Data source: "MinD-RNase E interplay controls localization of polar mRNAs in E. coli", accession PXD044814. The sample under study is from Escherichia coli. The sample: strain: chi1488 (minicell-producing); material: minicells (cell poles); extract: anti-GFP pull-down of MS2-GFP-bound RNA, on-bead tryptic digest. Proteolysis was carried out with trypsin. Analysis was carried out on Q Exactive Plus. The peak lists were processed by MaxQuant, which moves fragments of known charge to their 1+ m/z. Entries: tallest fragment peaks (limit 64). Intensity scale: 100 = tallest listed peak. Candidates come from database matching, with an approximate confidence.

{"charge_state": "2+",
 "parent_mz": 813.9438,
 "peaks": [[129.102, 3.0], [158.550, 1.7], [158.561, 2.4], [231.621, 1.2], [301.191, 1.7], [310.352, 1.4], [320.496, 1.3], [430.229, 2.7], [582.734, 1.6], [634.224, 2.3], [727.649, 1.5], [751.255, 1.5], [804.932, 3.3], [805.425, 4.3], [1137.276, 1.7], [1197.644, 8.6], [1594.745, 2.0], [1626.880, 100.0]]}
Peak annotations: 1197.64 y11, 301.19 b3, 430.23 b4, 129.10 y1-H2O, 804.93 p-H2O^2, 805.43 p-NH3^2, 1626.88 p
Best match: ATKEPIKNEANNGLK
ID confidence: 0.60
Close rivals: none found
Neutral mass: 1625.873 Da